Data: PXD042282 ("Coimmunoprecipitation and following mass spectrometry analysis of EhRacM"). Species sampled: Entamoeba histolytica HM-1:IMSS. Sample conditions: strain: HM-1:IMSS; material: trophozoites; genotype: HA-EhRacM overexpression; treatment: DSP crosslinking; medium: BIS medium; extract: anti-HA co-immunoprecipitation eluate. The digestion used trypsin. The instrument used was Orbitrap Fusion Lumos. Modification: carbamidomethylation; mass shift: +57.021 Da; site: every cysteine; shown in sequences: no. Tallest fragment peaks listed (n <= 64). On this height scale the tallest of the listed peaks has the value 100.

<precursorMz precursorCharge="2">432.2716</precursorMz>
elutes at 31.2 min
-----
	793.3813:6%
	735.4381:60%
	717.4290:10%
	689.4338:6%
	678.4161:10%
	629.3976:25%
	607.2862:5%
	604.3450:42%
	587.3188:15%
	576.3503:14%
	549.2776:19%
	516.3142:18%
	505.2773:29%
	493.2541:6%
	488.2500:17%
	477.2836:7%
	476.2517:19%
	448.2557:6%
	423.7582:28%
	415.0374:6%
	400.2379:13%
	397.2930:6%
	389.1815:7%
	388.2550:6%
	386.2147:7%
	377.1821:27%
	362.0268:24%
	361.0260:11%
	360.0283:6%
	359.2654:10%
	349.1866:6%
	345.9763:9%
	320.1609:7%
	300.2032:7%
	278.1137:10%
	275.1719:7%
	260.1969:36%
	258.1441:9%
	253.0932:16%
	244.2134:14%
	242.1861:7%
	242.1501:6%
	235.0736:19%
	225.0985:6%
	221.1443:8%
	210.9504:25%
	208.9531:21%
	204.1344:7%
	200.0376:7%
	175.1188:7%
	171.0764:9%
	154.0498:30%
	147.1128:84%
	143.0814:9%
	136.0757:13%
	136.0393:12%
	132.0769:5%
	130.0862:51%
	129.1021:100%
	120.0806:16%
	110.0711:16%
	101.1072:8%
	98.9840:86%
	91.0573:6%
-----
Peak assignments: 147.11: y1 | 260.20: y2 | 359.27: y3 | 678.42: y6 | 735.44: y7 | 505.28: b5 | 604.35: b6 | 717.43: b7 | 129.10: y1-H2O | 130.09: y1-NH3 | 242.19: y2-H2O | 389.18: b4-NH3 | 488.25: b5-NH3 | 587.32: b6-NH3 | 101.11: a1 | 477.28: a5 | 576.35: a6 | 689.43: a7 | 423.76: precursor-NH3(2+) | 278.11: GGY internal | 320.16: GYV internal | 377.18: GGYV internal | 136.08: imm(Y)
Interpretation: KGGYVVIK (99%)
Modified residues: none
Formula: C41H70N10O10
Monoisotopic mass: 862.5276 Da
Precursor mass error: +1.2 ppm
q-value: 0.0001
Precursor neutral mass: 862.529 Da